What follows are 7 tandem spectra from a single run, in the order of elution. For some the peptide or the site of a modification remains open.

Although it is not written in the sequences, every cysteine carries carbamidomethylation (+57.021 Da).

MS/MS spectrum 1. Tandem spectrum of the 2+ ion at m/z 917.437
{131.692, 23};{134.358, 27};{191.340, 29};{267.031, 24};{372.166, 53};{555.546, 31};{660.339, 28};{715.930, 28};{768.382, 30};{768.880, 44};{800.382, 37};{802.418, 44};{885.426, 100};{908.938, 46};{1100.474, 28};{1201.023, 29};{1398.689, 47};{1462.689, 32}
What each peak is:
372.166 b3+
660.339 y6+
768.382 y16-CH4SO++
768.880 y16-CH4SO++ iso1
800.382 y16++
802.418 y8+
1462.689 y15+
Interpretation: AYHGNTM(+15.99)GALAATGQAQR
Assignment confidence: 0.60
Not ruled out: none of these, probability 0.40

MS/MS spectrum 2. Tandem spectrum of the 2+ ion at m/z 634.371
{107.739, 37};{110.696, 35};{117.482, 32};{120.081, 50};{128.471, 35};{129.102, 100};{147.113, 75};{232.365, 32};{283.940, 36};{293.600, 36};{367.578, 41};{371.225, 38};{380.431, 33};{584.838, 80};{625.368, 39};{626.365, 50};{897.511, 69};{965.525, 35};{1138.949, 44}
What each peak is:
129.102 a2+
147.113 y1+
371.225 b4+
584.838 y11++
625.368 parent-H2O++
626.365 y5+
897.511 y8+
Interpretation: VGLTSAIHDKVK
Assignment confidence: 0.90

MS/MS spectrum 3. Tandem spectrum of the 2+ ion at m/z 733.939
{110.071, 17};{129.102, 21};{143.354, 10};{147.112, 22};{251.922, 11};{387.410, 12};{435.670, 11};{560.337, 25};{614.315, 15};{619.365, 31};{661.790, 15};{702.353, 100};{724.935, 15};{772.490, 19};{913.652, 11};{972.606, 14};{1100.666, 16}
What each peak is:
110.071 immonium H
129.102 y1-H2O+
147.112 y1+
560.337 y6+
619.365 y12++
724.935 parent-H2O++
772.490 y8+
972.606 y10+
1100.666 y11+
Interpretation: KTHQSILVGVGTVK
Assignment confidence: 0.90

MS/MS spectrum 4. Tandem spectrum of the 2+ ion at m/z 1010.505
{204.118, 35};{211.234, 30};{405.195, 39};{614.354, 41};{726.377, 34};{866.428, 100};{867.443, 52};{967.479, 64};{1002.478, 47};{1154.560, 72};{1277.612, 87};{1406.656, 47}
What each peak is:
405.195 y3+
614.354 b6+
726.377 b7-NH3+
866.428 y7+
967.479 y8+
1154.560 b10+
1277.612 y10+
1406.656 y11+
Interpretation: KGITDVEFYTPQHVEEK
Assignment confidence: 0.90

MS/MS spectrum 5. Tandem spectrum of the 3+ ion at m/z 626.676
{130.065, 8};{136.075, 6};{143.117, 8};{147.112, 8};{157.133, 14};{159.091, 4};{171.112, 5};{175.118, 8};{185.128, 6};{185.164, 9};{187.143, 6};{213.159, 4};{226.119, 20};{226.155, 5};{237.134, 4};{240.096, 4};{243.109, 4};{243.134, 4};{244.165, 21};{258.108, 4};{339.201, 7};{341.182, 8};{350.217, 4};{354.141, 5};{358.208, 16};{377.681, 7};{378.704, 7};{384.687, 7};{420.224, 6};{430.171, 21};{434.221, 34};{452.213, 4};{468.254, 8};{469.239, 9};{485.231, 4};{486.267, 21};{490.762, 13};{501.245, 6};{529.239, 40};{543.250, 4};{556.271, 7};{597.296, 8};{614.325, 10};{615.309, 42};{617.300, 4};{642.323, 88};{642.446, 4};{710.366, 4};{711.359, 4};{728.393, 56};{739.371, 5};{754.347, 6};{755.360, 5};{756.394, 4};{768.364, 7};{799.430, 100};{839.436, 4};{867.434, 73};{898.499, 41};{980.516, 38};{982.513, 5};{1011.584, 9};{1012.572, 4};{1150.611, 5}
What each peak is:
136.075 immonium Y
143.117 internal VA-CO
147.112 y1+
157.133 internal AI-CO
171.112 internal VA
185.128 internal AI
185.164 internal VI-CO
213.159 internal VI
226.119 internal PQ
226.155 y2-H2O+
237.134 internal HV
240.096 internal EQ-H2O
243.109 internal QN
243.134 internal IE
244.165 y2+
258.108 internal EQ
339.201 internal IPQ
341.182 y3-NH3+
350.217 internal HVI
358.208 y3+
430.171 b3+
434.221 b7++
468.254 y4-H2O+
469.239 y4-NH3+
485.231 internal IEQN
486.267 y4+
490.762 b8++
501.245 a4+
529.239 b4+
597.296 y5-H2O+
614.325 a5+
615.309 y5+
642.323 b5+
711.359 y6-NH3+
728.393 y6+
739.371 b6+
799.430 y7+
839.436 a7+
867.434 b7+
898.499 y8+
980.516 b8+
1011.584 y9+
Interpretation: YEHVIPQIVAIEQNPK
Assignment confidence: 0.99

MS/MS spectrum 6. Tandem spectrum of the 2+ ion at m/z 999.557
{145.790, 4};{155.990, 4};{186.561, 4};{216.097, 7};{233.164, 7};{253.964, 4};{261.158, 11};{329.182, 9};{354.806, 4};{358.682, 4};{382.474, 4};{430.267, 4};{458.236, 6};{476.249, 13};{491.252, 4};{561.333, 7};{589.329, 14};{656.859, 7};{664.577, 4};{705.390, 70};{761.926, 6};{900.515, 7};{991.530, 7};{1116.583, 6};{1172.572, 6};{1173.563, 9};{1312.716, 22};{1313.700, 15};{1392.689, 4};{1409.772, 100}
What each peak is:
216.097 internal TN
233.164 a2+
261.158 b2+
329.182 internal LTN
458.236 b4-H2O+
476.249 b4+
561.333 a5+
589.329 b5+
656.859 y11++
705.390 y12++
761.926 y13++
900.515 y7+
1116.583 y9+
1312.716 y11+
1409.772 y12+
Interpretation: FLTNLPPVTDEKIQNLR
Assignment confidence: 0.90

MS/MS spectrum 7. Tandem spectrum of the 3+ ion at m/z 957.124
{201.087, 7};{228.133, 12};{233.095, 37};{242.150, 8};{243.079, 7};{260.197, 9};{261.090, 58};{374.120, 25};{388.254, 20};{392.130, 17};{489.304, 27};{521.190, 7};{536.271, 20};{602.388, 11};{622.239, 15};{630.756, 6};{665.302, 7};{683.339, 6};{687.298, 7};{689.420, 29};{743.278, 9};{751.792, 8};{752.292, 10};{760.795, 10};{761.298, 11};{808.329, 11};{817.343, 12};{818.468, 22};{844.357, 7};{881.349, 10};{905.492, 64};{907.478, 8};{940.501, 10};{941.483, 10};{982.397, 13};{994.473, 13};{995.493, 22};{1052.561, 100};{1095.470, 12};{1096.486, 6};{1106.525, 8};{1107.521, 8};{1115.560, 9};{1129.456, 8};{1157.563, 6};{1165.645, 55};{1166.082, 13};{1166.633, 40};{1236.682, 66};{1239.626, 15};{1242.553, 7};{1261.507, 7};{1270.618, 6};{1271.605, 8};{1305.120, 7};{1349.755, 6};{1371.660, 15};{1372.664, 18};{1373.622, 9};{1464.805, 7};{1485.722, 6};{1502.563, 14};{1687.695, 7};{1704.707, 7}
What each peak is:
228.133 internal NI
233.095 a2+
242.150 internal GAI
243.079 b2-H2O+
260.197 y2+
261.090 b2+
374.120 b3-H2O+
388.254 y4+
392.130 b3+
489.304 y5+
521.190 b4-H2O+
602.388 y6+
622.239 b5-H2O+
689.420 y7+
751.792 b13-H2O++
752.292 b13-NH3++
760.795 b13++
761.298 b13++ iso1
808.329 b14-H2O++
817.343 b14++
818.468 y8+
905.492 y9+
1052.561 y10+
1115.560 y21++
1157.563 y22-NH3++
1165.645 y11+
1166.082 y22++
1236.682 y12+
1239.626 y23++
1305.120 y24++
1349.755 y13+
1502.563 b13-H2O+
1687.695 b15-NH3+
1704.707 b15+
Interpretation: EMMFTSNQGHDQNIAIFSESLTGAIK
Assignment confidence: 0.99

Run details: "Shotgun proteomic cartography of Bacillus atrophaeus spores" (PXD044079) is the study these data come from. The sample derives from Bacillus atrophaeus ATCC 9372. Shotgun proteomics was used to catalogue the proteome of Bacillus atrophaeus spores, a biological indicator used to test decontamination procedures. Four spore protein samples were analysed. The sample: strain: ATCC 9372; material: spores; extract: SDS-PAGE single band, trypsin digest. Peptides were generated by digestion with trypsin. Acquired on Q Exactive HF.